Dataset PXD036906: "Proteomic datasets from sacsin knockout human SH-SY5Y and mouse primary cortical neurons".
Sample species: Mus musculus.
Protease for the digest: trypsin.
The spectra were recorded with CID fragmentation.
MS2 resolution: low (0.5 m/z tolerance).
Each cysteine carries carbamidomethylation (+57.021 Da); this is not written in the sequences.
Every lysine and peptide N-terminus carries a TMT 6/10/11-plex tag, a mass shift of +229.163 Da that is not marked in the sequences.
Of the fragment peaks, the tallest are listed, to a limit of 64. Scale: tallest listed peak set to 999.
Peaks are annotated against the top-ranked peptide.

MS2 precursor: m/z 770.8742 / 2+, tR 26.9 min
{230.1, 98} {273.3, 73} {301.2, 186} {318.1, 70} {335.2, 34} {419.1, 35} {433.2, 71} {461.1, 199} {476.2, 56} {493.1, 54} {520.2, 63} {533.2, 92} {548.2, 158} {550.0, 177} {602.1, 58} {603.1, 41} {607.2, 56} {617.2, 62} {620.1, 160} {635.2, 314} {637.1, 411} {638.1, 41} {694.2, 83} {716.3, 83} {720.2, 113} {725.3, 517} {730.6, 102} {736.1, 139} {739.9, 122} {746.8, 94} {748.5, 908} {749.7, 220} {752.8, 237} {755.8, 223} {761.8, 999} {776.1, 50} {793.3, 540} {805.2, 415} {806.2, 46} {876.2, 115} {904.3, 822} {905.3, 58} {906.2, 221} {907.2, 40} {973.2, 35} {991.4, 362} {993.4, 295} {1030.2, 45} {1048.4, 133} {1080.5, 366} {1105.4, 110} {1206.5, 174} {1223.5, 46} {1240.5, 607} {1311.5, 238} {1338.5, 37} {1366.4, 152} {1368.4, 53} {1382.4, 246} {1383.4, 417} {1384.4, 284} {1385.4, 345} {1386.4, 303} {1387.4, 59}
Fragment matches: 335.2 [y2+ +CR]; 493.1 [y4+ +GT]; 550.0 [y5+ +G]; 637.1 [y6+ +S]; 736.1 [y7+ +V]; 793.3 [y8+ +G]; 906.2 [y9+ +L]; 993.4 [y10+ +S]; 1080.5 [y11+ +S]; 1240.5 [y12+ +C]; 301.2 [b1+ +A]; 461.1 [b2+ +C]; 548.2 [b3+ +S]; 635.2 [b4+ +S]; 748.5 [b5+ +L]; 805.2 [b6+ +G]; 904.3 [b7+ +V]; 991.4 [b8+ +S]; 1048.4 [b9+ +G]; 1105.4 [b10+ +G]; 1206.5 [b11+ +T]; 1366.4 [b12+ +C]; 318.1 [y2-NH3+]; 419.1 [y3-NH3+]; 476.2 [y4-NH3+]; 533.2 [y5-NH3+]; 620.1 [y6-NH3+]; 776.1 [y8-NH3+]; 1223.5 [y12-NH3+]; 617.2 [b4-H2O+]; 973.2 [b8-H2O+]; 1030.2 [b9-H2O+]; 433.2 [a2+]; 520.2 [a3+]; 607.2 [a4+]; 720.2 [a5+]; 1338.5 [a12+]; 761.8 [precursor-H2O++]; 638.1 [y6+ iso1]; 806.2 [b6+ iso1]; 905.3 [b7+ iso1]; 907.2 [y9+ iso1]
Candidate peptides:
* ACSSLGVSGGTCR (prob. 0.99)
Calculated mass: 1539.7337 Da
Bond coverage: 12 of 12
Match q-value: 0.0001
Observed mass: 1539.734 Da